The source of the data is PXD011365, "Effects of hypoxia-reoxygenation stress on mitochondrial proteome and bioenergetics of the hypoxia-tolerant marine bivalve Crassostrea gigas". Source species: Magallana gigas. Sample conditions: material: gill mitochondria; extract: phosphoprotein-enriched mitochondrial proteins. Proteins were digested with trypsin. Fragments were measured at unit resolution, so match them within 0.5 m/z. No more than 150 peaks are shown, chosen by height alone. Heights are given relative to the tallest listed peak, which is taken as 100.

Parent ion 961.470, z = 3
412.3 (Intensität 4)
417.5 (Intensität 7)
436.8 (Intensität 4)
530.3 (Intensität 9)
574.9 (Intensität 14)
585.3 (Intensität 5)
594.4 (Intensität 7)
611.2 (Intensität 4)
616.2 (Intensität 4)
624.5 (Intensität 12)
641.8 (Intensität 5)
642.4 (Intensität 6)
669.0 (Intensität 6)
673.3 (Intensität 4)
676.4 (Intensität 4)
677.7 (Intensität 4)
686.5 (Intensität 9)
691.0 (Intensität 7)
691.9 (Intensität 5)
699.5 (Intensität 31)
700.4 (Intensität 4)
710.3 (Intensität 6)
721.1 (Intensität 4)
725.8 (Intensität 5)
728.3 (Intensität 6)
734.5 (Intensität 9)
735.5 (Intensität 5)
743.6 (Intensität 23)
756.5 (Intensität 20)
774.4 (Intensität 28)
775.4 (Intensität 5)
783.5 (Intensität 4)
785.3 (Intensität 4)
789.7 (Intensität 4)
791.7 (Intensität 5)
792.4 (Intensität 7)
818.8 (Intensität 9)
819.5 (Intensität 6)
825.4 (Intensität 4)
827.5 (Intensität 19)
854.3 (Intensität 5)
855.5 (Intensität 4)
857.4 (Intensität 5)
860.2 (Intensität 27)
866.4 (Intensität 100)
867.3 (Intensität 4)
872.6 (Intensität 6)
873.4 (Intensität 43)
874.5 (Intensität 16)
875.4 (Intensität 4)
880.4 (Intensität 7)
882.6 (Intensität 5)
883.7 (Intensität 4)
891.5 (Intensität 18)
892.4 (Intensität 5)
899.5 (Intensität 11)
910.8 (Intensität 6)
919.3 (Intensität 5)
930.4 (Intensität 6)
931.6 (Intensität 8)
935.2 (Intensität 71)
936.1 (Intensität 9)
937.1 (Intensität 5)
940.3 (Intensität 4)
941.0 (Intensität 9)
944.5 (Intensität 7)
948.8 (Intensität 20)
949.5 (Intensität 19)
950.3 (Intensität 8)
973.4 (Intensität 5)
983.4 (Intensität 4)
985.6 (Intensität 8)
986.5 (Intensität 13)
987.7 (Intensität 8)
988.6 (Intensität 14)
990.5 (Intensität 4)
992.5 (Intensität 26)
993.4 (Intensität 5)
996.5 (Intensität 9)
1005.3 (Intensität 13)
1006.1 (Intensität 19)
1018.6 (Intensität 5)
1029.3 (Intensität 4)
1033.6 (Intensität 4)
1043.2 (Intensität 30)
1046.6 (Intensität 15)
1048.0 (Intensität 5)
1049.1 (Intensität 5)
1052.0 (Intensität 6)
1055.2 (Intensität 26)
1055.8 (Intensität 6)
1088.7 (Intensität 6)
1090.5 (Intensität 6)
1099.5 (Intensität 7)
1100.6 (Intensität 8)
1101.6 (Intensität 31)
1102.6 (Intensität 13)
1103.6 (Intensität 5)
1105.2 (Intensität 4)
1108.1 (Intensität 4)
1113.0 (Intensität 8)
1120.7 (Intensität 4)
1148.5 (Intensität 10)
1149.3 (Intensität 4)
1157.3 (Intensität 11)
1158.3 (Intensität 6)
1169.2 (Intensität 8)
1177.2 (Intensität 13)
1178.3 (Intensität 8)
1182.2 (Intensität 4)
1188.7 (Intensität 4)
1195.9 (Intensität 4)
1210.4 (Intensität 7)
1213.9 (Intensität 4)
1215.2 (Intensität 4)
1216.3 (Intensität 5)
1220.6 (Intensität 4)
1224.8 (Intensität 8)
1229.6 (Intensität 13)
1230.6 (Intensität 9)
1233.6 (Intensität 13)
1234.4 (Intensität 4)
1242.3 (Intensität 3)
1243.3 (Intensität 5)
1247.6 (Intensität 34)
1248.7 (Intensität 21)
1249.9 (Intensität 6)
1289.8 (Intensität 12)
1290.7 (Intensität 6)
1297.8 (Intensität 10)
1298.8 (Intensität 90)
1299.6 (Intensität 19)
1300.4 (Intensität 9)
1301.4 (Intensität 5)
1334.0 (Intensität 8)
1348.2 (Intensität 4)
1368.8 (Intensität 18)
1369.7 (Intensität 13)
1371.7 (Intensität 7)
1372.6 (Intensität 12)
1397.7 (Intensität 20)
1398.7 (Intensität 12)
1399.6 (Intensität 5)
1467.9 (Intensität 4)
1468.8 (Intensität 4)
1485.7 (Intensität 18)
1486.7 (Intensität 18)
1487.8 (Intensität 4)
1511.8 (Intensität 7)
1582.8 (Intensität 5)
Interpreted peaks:
- y8, 873.4
- y10, 1101.6
- y13++, 699.5
- y7, 774.4
- b20++, 1055.2
- b14++, 743.6
- b18++, 948.8
- y13, 1397.7
- y14++, 756.5
- b16++, 827.5
- b26++, 1368.8
- b17++, 891.5
- b14, 1485.7
- b14 13C, 1486.7
- y8 13C, 874.5
- y11, 1229.6
- y10 13C, 1102.6
- y9, 986.5
- b23++, 1233.6
- b22++, 1177.2
- y13 13C, 1398.7
- b24++, 1297.8
- y11 13C, 1230.6
- b14-H2O++, 734.5
- b19-H2O++, 996.5
- y5, 530.3
- b13++, 686.5
- y9 13C, 987.7
- y14, 1511.8
- b13, 1371.7
- y7 13C, 775.4
- b8, 825.4
Best hit: SGPSDMHIFQSIANPAQDIVDEIQAAK (confidence 99%)
Mods: none | Monoisotopic mass: 2881.3916 Da | Intensity explained: 32% | Bond coverage: 12 of 26 | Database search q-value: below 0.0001 | Precursor neutral mass: 2881.388 Da | Order not shown by the fragments: S1-I8, F9-A13, P15-A16, D21-E22